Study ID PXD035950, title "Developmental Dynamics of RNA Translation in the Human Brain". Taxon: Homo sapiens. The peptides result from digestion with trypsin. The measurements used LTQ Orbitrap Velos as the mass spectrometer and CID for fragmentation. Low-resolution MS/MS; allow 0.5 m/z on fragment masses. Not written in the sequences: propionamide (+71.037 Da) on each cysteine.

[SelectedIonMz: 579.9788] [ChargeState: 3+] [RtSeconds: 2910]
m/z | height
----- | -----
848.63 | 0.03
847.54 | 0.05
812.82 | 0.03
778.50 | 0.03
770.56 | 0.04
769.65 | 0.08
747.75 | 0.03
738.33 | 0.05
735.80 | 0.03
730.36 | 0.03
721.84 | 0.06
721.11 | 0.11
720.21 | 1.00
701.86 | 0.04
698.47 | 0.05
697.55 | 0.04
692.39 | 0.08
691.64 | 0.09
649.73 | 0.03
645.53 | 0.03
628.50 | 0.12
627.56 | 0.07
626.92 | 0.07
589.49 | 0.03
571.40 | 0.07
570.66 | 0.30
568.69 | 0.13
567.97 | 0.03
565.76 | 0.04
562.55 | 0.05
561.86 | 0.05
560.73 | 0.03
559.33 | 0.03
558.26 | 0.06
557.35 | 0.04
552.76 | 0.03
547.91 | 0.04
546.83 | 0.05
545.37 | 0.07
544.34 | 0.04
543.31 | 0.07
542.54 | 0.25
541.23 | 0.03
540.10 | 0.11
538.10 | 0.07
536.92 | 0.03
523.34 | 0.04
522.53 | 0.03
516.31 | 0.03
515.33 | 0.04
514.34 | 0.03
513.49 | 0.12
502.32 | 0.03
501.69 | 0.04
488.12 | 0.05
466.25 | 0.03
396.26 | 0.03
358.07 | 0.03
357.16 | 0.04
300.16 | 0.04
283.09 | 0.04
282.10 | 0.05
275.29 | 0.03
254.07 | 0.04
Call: [Acetyl]-ASVGECPAPVPVKDKK, probability 99%
Molecular formula: C76H128N20O24S | Calculated mass: 1736.9131 Da | Precursor error: +0.8 ppm | Cleavages seen: 5 of 15 | Organism: Homo sapiens | Observed mass: 1736.915 Da
Ion assignments:
275.29,y2
300.16,b3
357.16,b4
540.10,y10²⁺
542.54,y15³⁺
691.64,y12²⁺
720.21,y13²⁺